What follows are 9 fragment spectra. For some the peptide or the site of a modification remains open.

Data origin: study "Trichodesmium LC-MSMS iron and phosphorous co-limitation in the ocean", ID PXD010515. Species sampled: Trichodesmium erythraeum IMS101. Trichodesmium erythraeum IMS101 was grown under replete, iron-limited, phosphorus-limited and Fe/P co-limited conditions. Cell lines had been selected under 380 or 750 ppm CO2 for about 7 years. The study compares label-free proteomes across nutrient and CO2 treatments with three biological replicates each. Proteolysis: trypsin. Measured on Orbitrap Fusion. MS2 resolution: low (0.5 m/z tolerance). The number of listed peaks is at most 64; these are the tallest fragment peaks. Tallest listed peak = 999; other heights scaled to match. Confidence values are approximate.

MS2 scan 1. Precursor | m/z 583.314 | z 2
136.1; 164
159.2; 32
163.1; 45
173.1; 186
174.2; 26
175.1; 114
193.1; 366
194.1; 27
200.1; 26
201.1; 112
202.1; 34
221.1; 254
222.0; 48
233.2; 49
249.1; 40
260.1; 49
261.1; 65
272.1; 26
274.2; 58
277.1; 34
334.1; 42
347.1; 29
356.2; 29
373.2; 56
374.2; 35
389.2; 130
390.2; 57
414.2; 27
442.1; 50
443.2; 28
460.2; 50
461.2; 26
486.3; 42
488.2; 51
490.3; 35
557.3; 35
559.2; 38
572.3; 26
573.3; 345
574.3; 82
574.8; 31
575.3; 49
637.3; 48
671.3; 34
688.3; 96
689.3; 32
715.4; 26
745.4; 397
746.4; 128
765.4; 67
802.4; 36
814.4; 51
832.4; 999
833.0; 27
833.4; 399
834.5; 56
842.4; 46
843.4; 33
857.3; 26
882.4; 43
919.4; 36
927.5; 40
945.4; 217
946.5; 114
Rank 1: GYLSGDSLVVR
Confidence: 99%
What each peak is:
136.1; 164 Imm-Y
159.2; 32 unassigned
163.1; 45 unassigned
173.1; 186 unassigned
174.2; 26 unassigned
175.1; 114 y1
193.1; 366 a2
194.1; 27 unassigned
200.1; 26 unassigned
201.1; 112 unassigned
202.1; 34 unassigned
221.1; 254 b2
222.0; 48 unassigned
233.2; 49 unassigned
249.1; 40 unassigned
260.1; 49 unassigned
261.1; 65 unassigned
272.1; 26 unassigned
274.2; 58 y2
277.1; 34 unassigned
334.1; 42 b3
347.1; 29 unassigned
356.2; 29 y3-NH3
373.2; 56 y3
374.2; 35 unassigned
389.2; 130 unassigned
390.2; 57 unassigned
414.2; 27 unassigned
442.1; 50 unassigned
443.2; 28 unassigned
460.2; 50 b5-H2O
461.2; 26 unassigned
486.3; 42 y4
488.2; 51 unassigned
490.3; 35 unassigned
557.3; 35 unassigned
559.2; 38 unassigned
572.3; 26 unassigned
573.3; 345 y5
574.3; 82 unassigned
574.8; 31 unassigned
575.3; 49 unassigned
637.3; 48 unassigned
671.3; 34 y6-NH3
688.3; 96 y6
689.3; 32 y6 iso1
715.4; 26 unassigned
745.4; 397 y7
746.4; 128 y7 iso1
765.4; 67 a8
802.4; 36 unassigned
814.4; 51 y8-H2O
832.4; 999 y8
833.0; 27 unassigned
833.4; 399 unassigned
834.5; 56 unassigned
842.4; 46 unassigned
843.4; 33 unassigned
857.3; 26 unassigned
882.4; 43 unassigned
919.4; 36 unassigned
927.5; 40 y9-H2O
945.4; 217 y9
946.5; 114 y9 iso1

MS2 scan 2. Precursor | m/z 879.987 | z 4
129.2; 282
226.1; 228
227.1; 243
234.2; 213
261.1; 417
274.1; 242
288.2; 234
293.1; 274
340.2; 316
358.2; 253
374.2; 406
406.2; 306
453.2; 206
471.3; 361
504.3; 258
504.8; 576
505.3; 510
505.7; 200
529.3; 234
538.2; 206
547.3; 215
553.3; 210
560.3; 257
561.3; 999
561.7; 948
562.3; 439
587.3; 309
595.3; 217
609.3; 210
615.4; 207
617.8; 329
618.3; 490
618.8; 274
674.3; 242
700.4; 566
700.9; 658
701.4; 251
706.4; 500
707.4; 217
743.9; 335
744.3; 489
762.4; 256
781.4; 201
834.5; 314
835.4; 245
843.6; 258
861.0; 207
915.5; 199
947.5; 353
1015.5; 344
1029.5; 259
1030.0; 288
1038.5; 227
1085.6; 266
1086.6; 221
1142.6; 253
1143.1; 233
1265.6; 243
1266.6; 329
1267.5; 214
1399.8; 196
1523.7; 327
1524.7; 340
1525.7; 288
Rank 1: LPM[Oxidation]LLTANHNIILYEIKPQQQQAVEQILNK
Confidence: 90%
What each peak is:
129.2; 282 y1-H2O
226.1; 228 unassigned
227.1; 243 unassigned
234.2; 213 unassigned
261.1; 417 y2
274.1; 242 unassigned
288.2; 234 unassigned
293.1; 274 unassigned
340.2; 316 b3-H2O
358.2; 253 b3
374.2; 406 y3
406.2; 306 unassigned
453.2; 206 b4-H2O
471.3; 361 b4
504.3; 258 unassigned
504.8; 576 b9²⁺
505.3; 510 unassigned
505.7; 200 unassigned
529.3; 234 unassigned
538.2; 206 unassigned
547.3; 215 unassigned
553.3; 210 unassigned
560.3; 257 unassigned
561.3; 999 b10²⁺
561.7; 948 unassigned
562.3; 439 unassigned
587.3; 309 unassigned
595.3; 217 unassigned
609.3; 210 unassigned
615.4; 207 y5
617.8; 329 unassigned
618.3; 490 b11²⁺
618.8; 274 unassigned
674.3; 242 b12²⁺
700.4; 566 unassigned
700.9; 658 unassigned
701.4; 251 unassigned
706.4; 500 unassigned
707.4; 217 unassigned
743.9; 335 unassigned
744.3; 489 y6
762.4; 256 unassigned
781.4; 201 unassigned
834.5; 314 unassigned
835.4; 245 unassigned
843.6; 258 y7
861.0; 207 unassigned
915.5; 199 unassigned
947.5; 353 y16²⁺
1015.5; 344 unassigned
1029.5; 259 y17²⁺
1030.0; 288 unassigned
1038.5; 227 unassigned
1085.6; 266 y18²⁺
1086.6; 221 unassigned
1142.6; 253 y19²⁺
1143.1; 233 unassigned
1265.6; 243 unassigned
1266.6; 329 unassigned
1267.5; 214 unassigned
1399.8; 196 unassigned
1523.7; 327 y13 or y26²⁺
1524.7; 340 unassigned
1525.7; 288 unassigned

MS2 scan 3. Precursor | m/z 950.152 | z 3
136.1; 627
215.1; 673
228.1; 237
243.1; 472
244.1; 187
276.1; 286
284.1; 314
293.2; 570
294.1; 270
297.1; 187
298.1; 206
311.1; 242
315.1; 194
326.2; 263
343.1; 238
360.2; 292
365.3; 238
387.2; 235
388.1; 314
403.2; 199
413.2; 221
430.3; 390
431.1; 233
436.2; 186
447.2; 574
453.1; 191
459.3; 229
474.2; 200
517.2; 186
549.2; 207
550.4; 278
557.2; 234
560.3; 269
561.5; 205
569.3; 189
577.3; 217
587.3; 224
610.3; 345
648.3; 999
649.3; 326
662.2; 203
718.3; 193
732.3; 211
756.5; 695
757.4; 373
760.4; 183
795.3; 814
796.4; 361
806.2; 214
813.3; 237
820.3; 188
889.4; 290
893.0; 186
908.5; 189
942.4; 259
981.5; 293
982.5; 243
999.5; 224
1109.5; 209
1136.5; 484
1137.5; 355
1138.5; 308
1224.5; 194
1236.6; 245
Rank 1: ELYEVDSLAAFFDIVHQDPVISNVK
Confidence: 90%
What each peak is:
136.1; 627 Imm-Y
215.1; 673 a2
228.1; 237 y2-H2O
243.1; 472 b2
244.1; 187 unassigned
276.1; 286 unassigned
284.1; 314 unassigned
293.2; 570 unassigned
294.1; 270 unassigned
297.1; 187 unassigned
298.1; 206 unassigned
311.1; 242 unassigned
315.1; 194 unassigned
326.2; 263 unassigned
343.1; 238 y3-NH3
360.2; 292 y3
365.3; 238 unassigned
387.2; 235 unassigned
388.1; 314 unassigned
403.2; 199 unassigned
413.2; 221 unassigned
430.3; 390 unassigned
431.1; 233 unassigned
436.2; 186 y8²⁺
447.2; 574 y4
453.1; 191 unassigned
459.3; 229 unassigned
474.2; 200 unassigned
517.2; 186 b4-H2O
549.2; 207 unassigned
550.4; 278 unassigned
557.2; 234 unassigned
560.3; 269 y5
561.5; 205 unassigned
569.3; 189 unassigned
577.3; 217 unassigned
587.3; 224 unassigned
610.3; 345 y16³⁺
648.3; 999 unassigned
649.3; 326 unassigned
662.2; 203 unassigned
718.3; 193 unassigned
732.3; 211 y13²⁺
756.5; 695 y7
757.4; 373 y7 iso1
760.4; 183 unassigned
795.3; 814 unassigned
796.4; 361 unassigned
806.2; 214 y14²⁺
813.3; 237 unassigned
820.3; 188 unassigned
889.4; 290 unassigned
893.0; 186 unassigned
908.5; 189 unassigned
942.4; 259 unassigned
981.5; 293 unassigned
982.5; 243 unassigned
999.5; 224 y9
1109.5; 209 unassigned
1136.5; 484 y10
1137.5; 355 y10 iso1
1138.5; 308 unassigned
1224.5; 194 unassigned
1236.6; 245 unassigned

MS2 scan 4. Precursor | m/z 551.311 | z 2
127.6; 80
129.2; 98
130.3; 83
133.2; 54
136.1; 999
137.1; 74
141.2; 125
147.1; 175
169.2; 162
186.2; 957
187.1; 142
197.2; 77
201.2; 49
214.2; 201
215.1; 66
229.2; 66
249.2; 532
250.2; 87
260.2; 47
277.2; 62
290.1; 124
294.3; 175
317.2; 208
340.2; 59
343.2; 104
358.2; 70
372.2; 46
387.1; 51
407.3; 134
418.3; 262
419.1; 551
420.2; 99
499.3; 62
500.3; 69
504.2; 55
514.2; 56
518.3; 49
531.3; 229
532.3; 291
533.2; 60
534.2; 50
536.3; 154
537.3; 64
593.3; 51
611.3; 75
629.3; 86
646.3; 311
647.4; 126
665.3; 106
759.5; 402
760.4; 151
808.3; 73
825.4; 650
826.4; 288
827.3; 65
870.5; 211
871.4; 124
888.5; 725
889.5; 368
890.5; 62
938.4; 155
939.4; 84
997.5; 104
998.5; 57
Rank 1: NVEIDLTGLK
Confidence: 99%
What each peak is:
127.6; 80 unassigned
129.2; 98 unassigned
130.3; 83 unassigned
133.2; 54 unassigned
136.1; 999 unassigned
137.1; 74 unassigned
141.2; 125 unassigned
147.1; 175 y1
169.2; 162 unassigned
186.2; 957 a2
187.1; 142 unassigned
197.2; 77 b2-NH3
201.2; 49 unassigned
214.2; 201 b2
215.1; 66 unassigned
229.2; 66 unassigned
249.2; 532 unassigned
250.2; 87 unassigned
260.2; 47 y2
277.2; 62 unassigned
290.1; 124 unassigned
294.3; 175 unassigned
317.2; 208 y3
340.2; 59 unassigned
343.2; 104 b3
358.2; 70 unassigned
372.2; 46 unassigned
387.1; 51 unassigned
407.3; 134 unassigned
418.3; 262 y4
419.1; 551 unassigned
420.2; 99 unassigned
499.3; 62 unassigned
500.3; 69 unassigned
504.2; 55 unassigned
514.2; 56 y5-NH3
518.3; 49 unassigned
531.3; 229 y5
532.3; 291 unassigned
533.2; 60 unassigned
534.2; 50 unassigned
536.3; 154 unassigned
537.3; 64 unassigned
593.3; 51 unassigned
611.3; 75 unassigned
629.3; 86 y6-NH3
646.3; 311 y6
647.4; 126 y6 iso1
665.3; 106 unassigned
759.5; 402 y7
760.4; 151 y7 iso1
808.3; 73 unassigned
825.4; 650 b8-NH3
826.4; 288 b8-NH3 iso1
827.3; 65 unassigned
870.5; 211 y8-H2O
871.4; 124 y8-H2O iso1
888.5; 725 y8
889.5; 368 y8 iso1
890.5; 62 unassigned
938.4; 155 b9-NH3
939.4; 84 b9-NH3 iso1
997.5; 104 unassigned
998.5; 57 unassigned

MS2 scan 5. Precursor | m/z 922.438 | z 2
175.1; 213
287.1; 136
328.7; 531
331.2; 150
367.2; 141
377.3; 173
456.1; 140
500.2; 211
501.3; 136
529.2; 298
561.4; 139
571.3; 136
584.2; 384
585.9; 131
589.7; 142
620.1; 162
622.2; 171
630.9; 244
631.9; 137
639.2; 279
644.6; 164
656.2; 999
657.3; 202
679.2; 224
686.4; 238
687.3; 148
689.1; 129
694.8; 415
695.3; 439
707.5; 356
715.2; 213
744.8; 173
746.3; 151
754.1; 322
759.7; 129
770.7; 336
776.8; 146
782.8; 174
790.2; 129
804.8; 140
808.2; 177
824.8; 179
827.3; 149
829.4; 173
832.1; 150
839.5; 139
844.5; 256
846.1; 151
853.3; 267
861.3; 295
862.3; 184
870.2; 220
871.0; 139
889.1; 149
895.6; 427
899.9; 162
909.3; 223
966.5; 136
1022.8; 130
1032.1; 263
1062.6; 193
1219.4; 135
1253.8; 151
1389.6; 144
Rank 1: [Gln->pyro-Glu]-QASADQNYLVDNPNRR
Confidence: 90%
What each peak is:
175.1; 213 y1
287.1; 136 unassigned
328.7; 531 unassigned
331.2; 150 y2
367.2; 141 unassigned
377.3; 173 unassigned
456.1; 140 b5
500.2; 211 unassigned
501.3; 136 unassigned
529.2; 298 unassigned
561.4; 139 unassigned
571.3; 136 unassigned
584.2; 384 b6
585.9; 131 unassigned
589.7; 142 unassigned
620.1; 162 unassigned
622.2; 171 unassigned
630.9; 244 y10²⁺
631.9; 137 unassigned
639.2; 279 unassigned
644.6; 164 unassigned
656.2; 999 y5
657.3; 202 y5 iso1
679.2; 224 unassigned
686.4; 238 unassigned
687.3; 148 unassigned
689.1; 129 unassigned
694.8; 415 unassigned
695.3; 439 y11²⁺
707.5; 356 unassigned
715.2; 213 unassigned
744.8; 173 unassigned
746.3; 151 unassigned
754.1; 322 unassigned
759.7; 129 unassigned
770.7; 336 unassigned
776.8; 146 unassigned
782.8; 174 unassigned
790.2; 129 unassigned
804.8; 140 unassigned
808.2; 177 unassigned
824.8; 179 unassigned
827.3; 149 unassigned
829.4; 173 unassigned
832.1; 150 unassigned
839.5; 139 unassigned
844.5; 256 unassigned
846.1; 151 unassigned
853.3; 267 y7-NH3
861.3; 295 b8
862.3; 184 b8 iso1
870.2; 220 y7
871.0; 139 y7 iso1
889.1; 149 unassigned
895.6; 427 unassigned
899.9; 162 unassigned
909.3; 223 unassigned
966.5; 136 y8-NH3
1022.8; 130 unassigned
1032.1; 263 unassigned
1062.6; 193 unassigned
1219.4; 135 unassigned
1253.8; 151 unassigned
1389.6; 144 unassigned

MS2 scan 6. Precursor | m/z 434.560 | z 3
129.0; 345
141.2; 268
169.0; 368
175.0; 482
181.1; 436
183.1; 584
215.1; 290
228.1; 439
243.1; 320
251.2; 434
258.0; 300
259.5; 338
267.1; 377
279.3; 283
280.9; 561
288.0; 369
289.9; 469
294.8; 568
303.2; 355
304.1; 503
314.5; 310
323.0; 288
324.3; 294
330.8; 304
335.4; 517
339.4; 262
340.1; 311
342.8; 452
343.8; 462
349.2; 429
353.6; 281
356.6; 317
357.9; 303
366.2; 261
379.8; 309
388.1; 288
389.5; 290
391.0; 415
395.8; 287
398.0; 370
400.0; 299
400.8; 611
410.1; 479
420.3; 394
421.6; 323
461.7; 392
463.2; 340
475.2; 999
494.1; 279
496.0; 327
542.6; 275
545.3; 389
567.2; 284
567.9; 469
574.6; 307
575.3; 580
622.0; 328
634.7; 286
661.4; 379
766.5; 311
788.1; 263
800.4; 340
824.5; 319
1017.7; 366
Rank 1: QVQVM[Oxidation]VSGPGAGR
Confidence: 40%
What each peak is:
129.0; 345 unassigned
141.2; 268 unassigned
169.0; 368 unassigned
175.0; 482 y1
181.1; 436 unassigned
183.1; 584 unassigned
215.1; 290 y2-NH3
228.1; 439 b2
243.1; 320 unassigned
251.2; 434 unassigned
258.0; 300 y6²⁺
259.5; 338 unassigned
267.1; 377 unassigned
279.3; 283 unassigned
280.9; 561 unassigned
288.0; 369 unassigned
289.9; 469 unassigned
294.8; 568 unassigned
303.2; 355 y3
304.1; 503 unassigned
314.5; 310 unassigned
323.0; 288 unassigned
324.3; 294 unassigned
330.8; 304 unassigned
335.4; 517 unassigned
339.4; 262 unassigned
340.1; 311 unassigned
342.8; 452 unassigned
343.8; 462 unassigned
349.2; 429 unassigned
353.6; 281 unassigned
356.6; 317 unassigned
357.9; 303 unassigned
366.2; 261 unassigned
379.8; 309 unassigned
388.1; 288 unassigned
389.5; 290 unassigned
391.0; 415 unassigned
395.8; 287 unassigned
398.0; 370 unassigned
400.0; 299 unassigned
400.8; 611 unassigned
410.1; 479 unassigned
420.3; 394 unassigned
421.6; 323 unassigned
461.7; 392 unassigned
463.2; 340 unassigned
475.2; 999 unassigned
494.1; 279 unassigned
496.0; 327 unassigned
542.6; 275 unassigned
545.3; 389 unassigned
567.2; 284 unassigned
567.9; 469 unassigned
574.6; 307 unassigned
575.3; 580 unassigned
622.0; 328 unassigned
634.7; 286 unassigned
661.4; 379 unassigned
766.5; 311 unassigned
788.1; 263 unassigned
800.4; 340 unassigned
824.5; 319 unassigned
1017.7; 366 unassigned

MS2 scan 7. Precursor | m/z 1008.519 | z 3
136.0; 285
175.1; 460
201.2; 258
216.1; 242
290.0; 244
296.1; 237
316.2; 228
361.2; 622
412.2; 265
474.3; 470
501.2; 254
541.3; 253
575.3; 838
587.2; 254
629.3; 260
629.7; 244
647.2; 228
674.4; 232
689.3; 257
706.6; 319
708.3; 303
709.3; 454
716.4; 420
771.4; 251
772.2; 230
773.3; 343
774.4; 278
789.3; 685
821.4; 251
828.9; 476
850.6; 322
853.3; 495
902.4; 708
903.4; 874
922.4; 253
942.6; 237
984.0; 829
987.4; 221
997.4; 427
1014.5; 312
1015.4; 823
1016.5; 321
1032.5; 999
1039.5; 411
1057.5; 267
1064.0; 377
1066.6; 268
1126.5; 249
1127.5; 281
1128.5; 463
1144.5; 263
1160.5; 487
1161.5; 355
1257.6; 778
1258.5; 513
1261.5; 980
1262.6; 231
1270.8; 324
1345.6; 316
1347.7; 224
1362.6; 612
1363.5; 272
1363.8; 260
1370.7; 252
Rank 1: LSDSEKLEIIELYQTTQENTITLADR
Confidence: 99%
What each peak is:
136.0; 285 Imm-Y
175.1; 460 y1
201.2; 258 b2
216.1; 242 unassigned
290.0; 244 y2
296.1; 237 unassigned
316.2; 228 b3
361.2; 622 y3
412.2; 265 unassigned
474.3; 470 y4
501.2; 254 unassigned
541.3; 253 unassigned
575.3; 838 y5
587.2; 254 unassigned
629.3; 260 b11²⁺
629.7; 244 unassigned
647.2; 228 unassigned
674.4; 232 unassigned
689.3; 257 unassigned
706.6; 319 unassigned
708.3; 303 unassigned
709.3; 454 unassigned
716.4; 420 unassigned
771.4; 251 y7-H2O
772.2; 230 unassigned
773.3; 343 b7
774.4; 278 unassigned
789.3; 685 y7
821.4; 251 unassigned
828.9; 476 unassigned
850.6; 322 unassigned
853.3; 495 unassigned
902.4; 708 b8
903.4; 874 y8
922.4; 253 unassigned
942.6; 237 unassigned
984.0; 829 unassigned
987.4; 221 b17-H2O²⁺ or a9
997.4; 427 b9-H2O
1014.5; 312 unassigned
1015.4; 823 b9
1016.5; 321 b9 iso1
1032.5; 999 y9
1039.5; 411 unassigned
1057.5; 267 unassigned
1064.0; 377 unassigned
1066.6; 268 unassigned
1126.5; 249 y19²⁺
1127.5; 281 unassigned
1128.5; 463 b10
1144.5; 263 unassigned
1160.5; 487 y10
1161.5; 355 y10 iso1
1257.6; 778 b11
1258.5; 513 b11 iso1
1261.5; 980 y11
1262.6; 231 y11 iso1
1270.8; 324 unassigned
1345.6; 316 y12-NH3 or y23-H2O²⁺
1347.7; 224 unassigned
1362.6; 612 y12
1363.5; 272 y12 iso1
1363.8; 260 unassigned
1370.7; 252 b12

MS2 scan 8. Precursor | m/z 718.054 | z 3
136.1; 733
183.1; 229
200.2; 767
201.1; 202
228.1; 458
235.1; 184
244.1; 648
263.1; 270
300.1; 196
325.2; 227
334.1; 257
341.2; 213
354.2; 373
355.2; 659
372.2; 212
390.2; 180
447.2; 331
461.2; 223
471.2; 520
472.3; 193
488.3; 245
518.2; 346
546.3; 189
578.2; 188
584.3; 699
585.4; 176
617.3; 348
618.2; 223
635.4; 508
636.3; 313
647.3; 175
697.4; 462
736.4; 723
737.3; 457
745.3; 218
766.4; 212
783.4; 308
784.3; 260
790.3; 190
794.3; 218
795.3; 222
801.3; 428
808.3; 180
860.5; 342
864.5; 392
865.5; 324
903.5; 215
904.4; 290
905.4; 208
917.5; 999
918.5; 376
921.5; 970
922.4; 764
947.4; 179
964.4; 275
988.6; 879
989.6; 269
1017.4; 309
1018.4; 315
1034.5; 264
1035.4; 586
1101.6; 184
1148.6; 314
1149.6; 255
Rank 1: LEGISM[Oxidation]FPINLGQTFSLLR
Confidence: 99%
What each peak is:
136.1; 733 unassigned
183.1; 229 unassigned
200.2; 767 unassigned
201.1; 202 unassigned
228.1; 458 unassigned
235.1; 184 unassigned
244.1; 648 unassigned
263.1; 270 unassigned
300.1; 196 b3
325.2; 227 unassigned
334.1; 257 unassigned
341.2; 213 unassigned
354.2; 373 unassigned
355.2; 659 unassigned
372.2; 212 unassigned
390.2; 180 unassigned
447.2; 331 unassigned
461.2; 223 y8²⁺
471.2; 520 unassigned
472.3; 193 unassigned
488.3; 245 y4
518.2; 346 y9²⁺
546.3; 189 unassigned
578.2; 188 unassigned
584.3; 699 unassigned
585.4; 176 unassigned
617.3; 348 unassigned
618.2; 223 unassigned
635.4; 508 y5
636.3; 313 unassigned
647.3; 175 b6
697.4; 462 unassigned
736.4; 723 y6
737.3; 457 unassigned
745.3; 218 unassigned
766.4; 212 a7
783.4; 308 unassigned
784.3; 260 unassigned
790.3; 190 unassigned
794.3; 218 b7
795.3; 222 unassigned
801.3; 428 unassigned
808.3; 180 unassigned
860.5; 342 unassigned
864.5; 392 y7
865.5; 324 unassigned
903.5; 215 y8-H2O
904.4; 290 y8-NH3
905.4; 208 y8-NH3 iso1
917.5; 999 unassigned
918.5; 376 unassigned
921.5; 970 y8
922.4; 764 unassigned
947.4; 179 unassigned
964.4; 275 unassigned
988.6; 879 unassigned
989.6; 269 unassigned
1017.4; 309 unassigned
1018.4; 315 unassigned
1034.5; 264 y9
1035.4; 586 unassigned
1101.6; 184 unassigned
1148.6; 314 y10
1149.6; 255 y10 iso1

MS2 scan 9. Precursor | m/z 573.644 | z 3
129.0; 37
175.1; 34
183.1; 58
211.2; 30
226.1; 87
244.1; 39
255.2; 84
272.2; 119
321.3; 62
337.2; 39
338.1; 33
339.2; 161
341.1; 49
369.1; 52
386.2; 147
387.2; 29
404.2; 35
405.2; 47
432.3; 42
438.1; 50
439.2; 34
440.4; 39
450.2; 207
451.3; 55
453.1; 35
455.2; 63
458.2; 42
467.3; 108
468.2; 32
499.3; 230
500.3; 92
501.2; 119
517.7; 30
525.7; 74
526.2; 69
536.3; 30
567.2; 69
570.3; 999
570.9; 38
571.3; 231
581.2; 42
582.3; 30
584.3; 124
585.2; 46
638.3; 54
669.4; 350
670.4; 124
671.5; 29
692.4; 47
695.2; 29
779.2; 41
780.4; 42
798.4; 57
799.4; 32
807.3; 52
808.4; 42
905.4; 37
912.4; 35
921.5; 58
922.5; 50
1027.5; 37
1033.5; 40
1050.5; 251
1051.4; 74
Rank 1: KPIQPQDNEVAINPR
Confidence: 99%
What each peak is:
129.0; 37 unassigned
175.1; 34 y1
183.1; 58 unassigned
211.2; 30 unassigned
226.1; 87 b2
244.1; 39 unassigned
255.2; 84 y2-NH3
272.2; 119 y2
321.3; 62 b3-H2O
337.2; 39 unassigned
338.1; 33 unassigned
339.2; 161 b3
341.1; 49 unassigned
369.1; 52 y3-NH3
386.2; 147 y3
387.2; 29 y3 iso1
404.2; 35 b7²⁺
405.2; 47 unassigned
432.3; 42 unassigned
438.1; 50 unassigned
439.2; 34 unassigned
440.4; 39 unassigned
450.2; 207 b4-NH3
451.3; 55 b4-NH3 iso1
453.1; 35 unassigned
455.2; 63 unassigned
458.2; 42 unassigned
467.3; 108 b4
468.2; 32 b4 iso1
499.3; 230 y4
500.3; 92 y4 iso1
501.2; 119 unassigned
517.7; 30 unassigned
525.7; 74 b9²⁺
526.2; 69 unassigned
536.3; 30 unassigned
567.2; 69 unassigned
570.3; 999 y5
570.9; 38 unassigned
571.3; 231 unassigned
581.2; 42 unassigned
582.3; 30 unassigned
584.3; 124 unassigned
585.2; 46 unassigned
638.3; 54 unassigned
669.4; 350 y6
670.4; 124 y6 iso1
671.5; 29 unassigned
692.4; 47 b6
695.2; 29 unassigned
779.2; 41 unassigned
780.4; 42 y7-H2O
798.4; 57 y7
799.4; 32 y7 iso1
807.3; 52 b7
808.4; 42 unassigned
905.4; 37 unassigned
912.4; 35 y8
921.5; 58 b8
922.5; 50 unassigned
1027.5; 37 y9
1033.5; 40 b9-NH3
1050.5; 251 b9
1051.4; 74 b9 iso1